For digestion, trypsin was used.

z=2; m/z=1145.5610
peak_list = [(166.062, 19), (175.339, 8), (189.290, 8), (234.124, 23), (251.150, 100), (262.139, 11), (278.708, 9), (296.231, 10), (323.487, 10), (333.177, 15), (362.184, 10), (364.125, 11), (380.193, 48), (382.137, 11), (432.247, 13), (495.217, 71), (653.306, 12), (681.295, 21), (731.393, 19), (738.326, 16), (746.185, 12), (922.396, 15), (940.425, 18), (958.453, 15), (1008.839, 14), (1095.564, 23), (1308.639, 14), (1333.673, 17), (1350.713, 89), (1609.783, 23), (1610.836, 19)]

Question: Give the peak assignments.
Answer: 262.139 y2 +DK; 333.177 y3 +A; 432.247 y4 +V; 731.393 y7 +ALD; 1095.564 y10 +INH; 1350.713 y13 +PSA; 251.150 b2 +IH; 380.193 b3 +E; 495.217 b4 +D; 681.295 b5 +W; 738.326 b6 +G; 940.425 b8 +TT; 1308.639 b12; 1333.673 y13-NH3; 362.184 b3-H2O; 922.396 b8-H2O; 653.306 a5; 364.125 HED-H2O internal; 382.137 HED internal

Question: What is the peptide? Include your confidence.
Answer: IHEDWGTTPSAINHALDVADK, 99%

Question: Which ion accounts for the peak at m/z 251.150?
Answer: The peak at m/z 251.150 comes from b2, that is, the first 2 residues (IH), charge 1+.